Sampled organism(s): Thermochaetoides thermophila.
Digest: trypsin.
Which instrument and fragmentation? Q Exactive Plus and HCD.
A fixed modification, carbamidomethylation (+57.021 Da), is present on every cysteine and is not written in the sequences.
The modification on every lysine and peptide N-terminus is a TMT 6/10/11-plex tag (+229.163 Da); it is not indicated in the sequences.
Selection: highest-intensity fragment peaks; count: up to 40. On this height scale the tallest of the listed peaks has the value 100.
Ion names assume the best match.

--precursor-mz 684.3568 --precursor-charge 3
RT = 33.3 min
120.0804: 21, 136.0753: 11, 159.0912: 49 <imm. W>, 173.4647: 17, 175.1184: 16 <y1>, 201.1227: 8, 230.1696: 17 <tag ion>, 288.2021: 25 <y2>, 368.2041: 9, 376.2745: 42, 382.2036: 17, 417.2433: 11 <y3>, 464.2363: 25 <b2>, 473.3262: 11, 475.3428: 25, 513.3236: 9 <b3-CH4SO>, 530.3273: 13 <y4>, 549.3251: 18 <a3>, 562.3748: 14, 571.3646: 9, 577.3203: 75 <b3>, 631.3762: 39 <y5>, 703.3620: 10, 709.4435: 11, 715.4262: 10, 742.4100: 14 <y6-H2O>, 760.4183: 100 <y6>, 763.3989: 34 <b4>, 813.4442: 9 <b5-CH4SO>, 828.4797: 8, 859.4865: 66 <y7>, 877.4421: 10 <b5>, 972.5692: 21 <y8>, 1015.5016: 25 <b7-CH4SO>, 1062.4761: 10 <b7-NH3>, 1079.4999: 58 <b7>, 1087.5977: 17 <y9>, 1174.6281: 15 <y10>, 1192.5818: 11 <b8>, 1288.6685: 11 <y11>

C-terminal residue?
Arginine (R).

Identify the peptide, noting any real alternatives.
#1 SM(ox)IWNSDLVETLELR, secure, 99%

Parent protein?
Succinate dehydrogenase [ubiquinone] flavoprotein subunit, mitochondrial (CTHT_0057970, G0SCP6, Chaetomium thermophilum), residues 557 to 571.

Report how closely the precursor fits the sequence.
Calc. m/z 684.3609, error -5.9 ppm.